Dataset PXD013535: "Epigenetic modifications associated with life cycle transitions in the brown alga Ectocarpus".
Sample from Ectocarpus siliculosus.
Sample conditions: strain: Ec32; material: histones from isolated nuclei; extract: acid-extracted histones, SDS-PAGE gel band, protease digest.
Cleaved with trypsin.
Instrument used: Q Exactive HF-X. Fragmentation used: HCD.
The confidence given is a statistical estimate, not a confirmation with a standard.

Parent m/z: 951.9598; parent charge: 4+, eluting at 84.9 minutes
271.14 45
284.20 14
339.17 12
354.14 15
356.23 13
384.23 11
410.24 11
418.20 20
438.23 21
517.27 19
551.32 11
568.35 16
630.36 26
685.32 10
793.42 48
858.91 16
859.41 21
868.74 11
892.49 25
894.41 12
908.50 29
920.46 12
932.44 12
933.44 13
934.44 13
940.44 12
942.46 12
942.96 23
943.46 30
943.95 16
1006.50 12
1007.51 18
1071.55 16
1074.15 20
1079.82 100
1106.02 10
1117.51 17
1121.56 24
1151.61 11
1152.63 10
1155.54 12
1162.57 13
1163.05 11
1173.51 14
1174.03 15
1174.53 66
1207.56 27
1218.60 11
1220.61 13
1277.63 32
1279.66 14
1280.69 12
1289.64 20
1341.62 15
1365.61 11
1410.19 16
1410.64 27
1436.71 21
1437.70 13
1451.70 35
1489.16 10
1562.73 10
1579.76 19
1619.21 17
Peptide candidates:
1. ALVGNLPYSAHENDIAEFFHQC(+71.04)GVNDVYLVQDR (90%)
Molecular formula: C169H250N46O53S; Precursor error: +2.6 ppm; Intensity explained: 62%; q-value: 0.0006; Source protein: Eukaryotic initiation factor 4B (EIF4B, D7FML6); Organism: Ectocarpus siliculosus; Precursor neutral mass: 3803.810 Da
Marked peaks:
- internal VGN, 271.14
- b3, 284.20
- internal LVGN, 384.23
- y3, 418.20
- b5-NH3, 438.23
- y4, 517.27
- b6-NH3, 551.32
- b6, 568.35
- y5, 630.36
- y6, 793.42
- y14++, 858.91
- y14++ isotope, 859.41
- y7, 892.49
- y15++, 932.44
- b25+++, 933.44
- y23+++, 940.44
- y8, 1007.51
- y27+++, 1079.82
- y18++, 1106.02
- y28+++, 1117.51
- y9, 1121.56
- y29+++, 1155.54
- y19++, 1162.57
- y30+++, 1174.53
- y31+++, 1207.56
- y10, 1220.61
- y11, 1277.63
- y22++, 1341.62
- y12, 1451.70
- y25++, 1489.16
- y13-NH3, 1562.73
- y13, 1579.76
- y27++, 1619.21